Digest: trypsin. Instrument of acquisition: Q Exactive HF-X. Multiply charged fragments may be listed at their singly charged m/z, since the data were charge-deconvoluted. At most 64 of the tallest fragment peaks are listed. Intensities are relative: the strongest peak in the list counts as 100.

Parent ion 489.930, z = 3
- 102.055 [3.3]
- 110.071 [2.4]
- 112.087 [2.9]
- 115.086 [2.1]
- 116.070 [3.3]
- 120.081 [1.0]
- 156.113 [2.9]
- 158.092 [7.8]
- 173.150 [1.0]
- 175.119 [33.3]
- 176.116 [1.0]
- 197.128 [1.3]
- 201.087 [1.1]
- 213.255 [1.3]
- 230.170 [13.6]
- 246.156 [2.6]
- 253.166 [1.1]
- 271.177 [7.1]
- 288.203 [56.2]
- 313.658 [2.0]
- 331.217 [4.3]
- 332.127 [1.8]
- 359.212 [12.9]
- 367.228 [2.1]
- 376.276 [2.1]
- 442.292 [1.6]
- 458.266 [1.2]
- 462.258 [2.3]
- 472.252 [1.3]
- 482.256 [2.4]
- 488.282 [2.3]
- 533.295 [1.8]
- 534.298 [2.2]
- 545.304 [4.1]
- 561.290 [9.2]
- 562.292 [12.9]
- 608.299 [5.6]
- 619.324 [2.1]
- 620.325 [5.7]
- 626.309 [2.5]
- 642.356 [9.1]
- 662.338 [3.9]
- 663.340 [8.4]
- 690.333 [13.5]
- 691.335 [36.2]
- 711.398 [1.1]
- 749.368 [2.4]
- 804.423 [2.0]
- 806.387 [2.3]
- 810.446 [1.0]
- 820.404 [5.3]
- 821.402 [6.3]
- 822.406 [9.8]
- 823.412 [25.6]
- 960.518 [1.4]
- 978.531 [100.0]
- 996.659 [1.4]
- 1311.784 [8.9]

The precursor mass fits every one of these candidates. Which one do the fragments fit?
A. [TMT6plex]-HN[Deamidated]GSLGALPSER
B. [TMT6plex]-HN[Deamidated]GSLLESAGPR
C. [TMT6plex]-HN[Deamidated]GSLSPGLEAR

[TMT6plex]-HN[Deamidated]GSLSPGLEAR, labeled C. Matches among the b and y ions: 5 for A, 5 for B and 9 for C.

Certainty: 99%
Identified fragments: 102.06 immonium E, 110.07 immonium H, 112.09 immonium R-NH3, 158.09 y1-NH3, 175.12 y1, 230.17 tag ion, 246.16 y2, 313.66 b4++, 367.23 b1, 482.26 b2, 488.28 y4, 545.30 y5, 608.30 b4-H2O, 626.31 b4, 642.36 y6